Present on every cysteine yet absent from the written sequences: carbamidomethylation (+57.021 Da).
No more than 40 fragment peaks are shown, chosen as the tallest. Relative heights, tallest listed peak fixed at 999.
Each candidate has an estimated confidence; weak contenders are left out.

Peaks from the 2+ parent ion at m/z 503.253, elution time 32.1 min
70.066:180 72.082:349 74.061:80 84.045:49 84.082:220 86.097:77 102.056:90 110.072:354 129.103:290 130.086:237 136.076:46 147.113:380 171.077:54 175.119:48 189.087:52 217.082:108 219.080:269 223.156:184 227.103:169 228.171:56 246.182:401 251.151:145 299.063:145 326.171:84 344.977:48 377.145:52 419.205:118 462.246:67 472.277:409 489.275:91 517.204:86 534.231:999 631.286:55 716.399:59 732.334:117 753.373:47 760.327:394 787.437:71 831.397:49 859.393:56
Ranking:
1. RFDDPEVK: near certain, 99%
Modifications: none | Formula: C44H68N12O15 | Theoretical neutral mass: 1004.4927 Da | Intensity explained: 71% | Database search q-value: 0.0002 | Protein match: Heat shock 70 kDa protein cognate 5 (Hsc70-5, P29845) | Organism: Drosophila melanogaster | Observed mass: 1004.491 Da
Annotation:
y1 147.113
y2 246.182
y4 472.277
b3 419.205
b4 534.231
b5 631.286
b6 760.327
b7 859.393
y1-H2O 129.103
y1-NH3 130.086
y2-H2O 228.171
y7-H2O 831.397
b4-NH3 517.204
a6 732.334
internal PE 227.103
internal PEV 326.171
immonium P 70.066
immonium V 72.082
immonium E-H2O 84.045
immonium K-NH3 84.082
immonium E 102.056

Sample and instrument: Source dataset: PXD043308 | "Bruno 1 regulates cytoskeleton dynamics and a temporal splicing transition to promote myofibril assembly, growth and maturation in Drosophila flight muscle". organism=Drosophila melanogaster. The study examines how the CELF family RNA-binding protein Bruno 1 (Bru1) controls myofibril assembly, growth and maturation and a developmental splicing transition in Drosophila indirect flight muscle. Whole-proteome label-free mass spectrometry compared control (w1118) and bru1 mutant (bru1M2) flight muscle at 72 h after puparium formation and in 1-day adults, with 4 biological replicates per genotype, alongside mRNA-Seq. Sample details: material: flight muscle. The protease here was trypsin. Measured on Q Exactive HF (HCD).